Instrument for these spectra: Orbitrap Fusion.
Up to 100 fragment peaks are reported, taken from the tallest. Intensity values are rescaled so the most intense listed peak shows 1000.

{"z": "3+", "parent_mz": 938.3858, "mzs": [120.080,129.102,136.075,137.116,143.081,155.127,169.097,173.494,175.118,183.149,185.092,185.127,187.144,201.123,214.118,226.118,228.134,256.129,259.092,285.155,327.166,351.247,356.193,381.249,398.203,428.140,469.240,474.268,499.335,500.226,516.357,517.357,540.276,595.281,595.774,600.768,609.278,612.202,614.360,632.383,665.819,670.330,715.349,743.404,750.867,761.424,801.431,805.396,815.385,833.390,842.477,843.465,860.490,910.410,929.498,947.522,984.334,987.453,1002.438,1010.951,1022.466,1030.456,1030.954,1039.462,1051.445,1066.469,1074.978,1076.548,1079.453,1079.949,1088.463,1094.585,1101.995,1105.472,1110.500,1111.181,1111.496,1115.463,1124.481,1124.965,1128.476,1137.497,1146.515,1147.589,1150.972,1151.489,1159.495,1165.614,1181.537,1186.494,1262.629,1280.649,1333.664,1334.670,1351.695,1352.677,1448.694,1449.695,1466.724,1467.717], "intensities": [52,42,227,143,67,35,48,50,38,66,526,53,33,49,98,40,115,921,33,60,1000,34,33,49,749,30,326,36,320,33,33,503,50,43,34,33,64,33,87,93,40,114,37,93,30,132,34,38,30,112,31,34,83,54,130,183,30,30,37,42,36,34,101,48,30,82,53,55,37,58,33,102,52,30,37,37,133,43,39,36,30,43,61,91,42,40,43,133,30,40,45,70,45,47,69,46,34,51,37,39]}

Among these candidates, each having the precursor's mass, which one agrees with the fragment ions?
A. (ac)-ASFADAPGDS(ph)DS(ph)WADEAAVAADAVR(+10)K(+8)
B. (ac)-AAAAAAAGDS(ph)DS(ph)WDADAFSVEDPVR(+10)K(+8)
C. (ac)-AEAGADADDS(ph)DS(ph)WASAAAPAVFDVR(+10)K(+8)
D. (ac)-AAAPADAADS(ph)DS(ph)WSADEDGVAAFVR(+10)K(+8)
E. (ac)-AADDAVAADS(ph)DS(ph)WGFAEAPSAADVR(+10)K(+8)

Choose B, (ac)-AAAAAAAGDS(ph)DS(ph)WDADAFSVEDPVR(+10)K(+8). How many b and y ions match? 1 for A, 18 for B, 2 for C, 3 for D and 3 for E.

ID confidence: 99%
Identified fragments:
120.080 → imm(F)
137.116 → y1-H2O
143.081 → int. AA
155.127 → y1
185.092 → b2
214.118 → int. AAA
228.134 → a3
256.129 → b3
285.155 → int. AAAA
327.166 → b4
398.203 → b5
469.240 → b6
474.268 → y8²⁺
517.357 → y4
540.276 → b7
632.383 → y5
761.424 → y6
842.477 → y7-H2O
843.465 → y7-NH3
860.490 → y7
910.410 → y15²⁺
947.522 → y8
1094.585 → y9
1159.495 → y21-H3PO4²⁺
1280.649 → y11
1334.670 → y12-NH3
1351.695 → y12
1352.677 → y12 M+1
1449.695 → y13-NH3
1466.724 → y13
1467.717 → y13 M+1